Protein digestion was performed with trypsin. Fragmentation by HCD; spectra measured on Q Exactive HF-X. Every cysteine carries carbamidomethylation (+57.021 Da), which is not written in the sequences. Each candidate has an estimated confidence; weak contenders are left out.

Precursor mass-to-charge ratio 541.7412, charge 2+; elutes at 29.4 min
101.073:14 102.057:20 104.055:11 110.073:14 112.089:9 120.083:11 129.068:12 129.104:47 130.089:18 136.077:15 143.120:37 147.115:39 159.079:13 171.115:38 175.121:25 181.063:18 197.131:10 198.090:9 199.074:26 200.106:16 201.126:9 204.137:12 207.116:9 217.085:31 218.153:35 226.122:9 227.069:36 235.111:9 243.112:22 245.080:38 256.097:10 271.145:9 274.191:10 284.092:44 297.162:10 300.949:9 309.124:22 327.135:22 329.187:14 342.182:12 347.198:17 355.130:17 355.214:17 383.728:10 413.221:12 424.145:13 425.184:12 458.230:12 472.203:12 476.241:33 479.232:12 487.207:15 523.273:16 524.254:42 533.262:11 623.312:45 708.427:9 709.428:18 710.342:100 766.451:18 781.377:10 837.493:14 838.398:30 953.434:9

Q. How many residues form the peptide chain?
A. 10 residues long.

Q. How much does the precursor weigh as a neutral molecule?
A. 1081.468 Da, where the mass equals 2 times (m/z − 1.00728).

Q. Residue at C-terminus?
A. It is lysine (K).

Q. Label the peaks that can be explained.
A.
147.12 → y1
218.15 → y2
347.20 → y3
476.24 → y4
623.31 → y5
710.34 → y6
781.38 → y7
838.40 → y8
953.43 → y9
245.08 → b2
129.10 → y1-18
130.09 → y1-17
201.13 → y2-17
329.19 → y3-18
458.23 → y4-18
227.07 → b2-18
284.09 → b3-18
355.13 → b4-18
102.06 → a1
217.09 → a2
101.07 → internal-GA-28
129.07 → internal-GA
159.08 → internal-AS
207.12 → internal-SF-28
235.11 → internal-SF
120.08 → immonium F

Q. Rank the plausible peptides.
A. EDGASFEEAK
Match probability: 99%

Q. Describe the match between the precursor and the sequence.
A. The calculated value is m/z 541.7355, and the resulting error is +10.6 ppm.